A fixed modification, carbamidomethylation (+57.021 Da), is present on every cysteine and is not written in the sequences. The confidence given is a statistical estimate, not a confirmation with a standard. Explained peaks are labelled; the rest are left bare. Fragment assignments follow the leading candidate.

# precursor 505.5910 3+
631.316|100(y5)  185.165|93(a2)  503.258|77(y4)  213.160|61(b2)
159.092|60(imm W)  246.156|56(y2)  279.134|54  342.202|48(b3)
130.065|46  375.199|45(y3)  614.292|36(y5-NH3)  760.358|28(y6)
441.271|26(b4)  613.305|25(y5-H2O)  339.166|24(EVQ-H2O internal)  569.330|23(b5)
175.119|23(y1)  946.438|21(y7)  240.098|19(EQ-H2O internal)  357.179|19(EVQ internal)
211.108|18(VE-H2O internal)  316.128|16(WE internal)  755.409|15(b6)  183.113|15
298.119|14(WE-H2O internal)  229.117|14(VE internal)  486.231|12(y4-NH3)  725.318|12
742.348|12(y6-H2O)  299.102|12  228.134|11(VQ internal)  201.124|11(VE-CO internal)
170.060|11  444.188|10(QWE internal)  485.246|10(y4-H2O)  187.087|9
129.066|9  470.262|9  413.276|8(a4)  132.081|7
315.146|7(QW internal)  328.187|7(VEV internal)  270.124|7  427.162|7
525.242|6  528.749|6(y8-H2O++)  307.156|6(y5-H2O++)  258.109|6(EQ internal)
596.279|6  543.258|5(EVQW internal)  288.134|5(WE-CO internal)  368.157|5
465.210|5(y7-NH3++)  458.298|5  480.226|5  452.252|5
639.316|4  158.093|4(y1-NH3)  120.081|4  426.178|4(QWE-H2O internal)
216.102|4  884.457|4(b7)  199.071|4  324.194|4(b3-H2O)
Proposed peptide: LVEVQWEQQEAR
Match probability: 99%
Modified residues: none
Molecular formula: C66H103N19O22
Mass error: -0.9 ppm
Taxon: Homo sapiens
Observed mass: 1513.751 Da

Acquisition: Organism of origin: Homo sapiens. The digesting enzyme was trypsin. Which fragmentation method? HCD.